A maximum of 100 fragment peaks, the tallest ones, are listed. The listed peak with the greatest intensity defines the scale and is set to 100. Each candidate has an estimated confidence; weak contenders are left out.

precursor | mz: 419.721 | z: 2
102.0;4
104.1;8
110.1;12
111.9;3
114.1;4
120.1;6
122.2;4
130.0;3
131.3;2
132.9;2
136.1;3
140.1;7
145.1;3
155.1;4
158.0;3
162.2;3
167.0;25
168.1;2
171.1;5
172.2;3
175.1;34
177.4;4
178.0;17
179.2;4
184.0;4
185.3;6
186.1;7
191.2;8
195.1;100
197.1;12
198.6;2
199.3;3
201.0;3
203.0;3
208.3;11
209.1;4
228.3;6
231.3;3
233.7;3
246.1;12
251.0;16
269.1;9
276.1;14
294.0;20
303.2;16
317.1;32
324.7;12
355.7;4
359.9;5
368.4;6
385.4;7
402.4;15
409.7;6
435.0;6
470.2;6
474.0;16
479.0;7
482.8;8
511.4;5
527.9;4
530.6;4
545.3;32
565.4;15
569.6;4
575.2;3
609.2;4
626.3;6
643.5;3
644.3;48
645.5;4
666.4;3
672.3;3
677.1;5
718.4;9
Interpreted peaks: 104.1 is imm(M), 110.1 is imm(H), 167.0 is a2, 175.1 is y1, 178.0 is b2-NH3, 195.1 is b2, 246.1 is y2, 276.1 is b3-H2O, 294.0 is b3, 545.3 is y5, 575.2 is b6-H2O, 644.3 is y6
Matches: {"GHVAPMAR": "99%"}
Chemical formula: C35H59N13O9S | Theoretical neutral mass: 837.4279 Da | Share of listed intensity explained: 46% | Cleavages seen: 4 of 7 | Observed mass: 837.427 Da | Stretches of unproven order: G1-H2, A4-M6

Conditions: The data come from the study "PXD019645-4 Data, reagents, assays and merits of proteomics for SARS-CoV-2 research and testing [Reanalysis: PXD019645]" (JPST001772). Spectral libraries for DIA and PRM assays of viral proteins were also generated. Protein digestion was performed with trypsin. MS instrument: Orbitrap Fusion Lumos. Fragment m/z values are accurate only to about 0.5.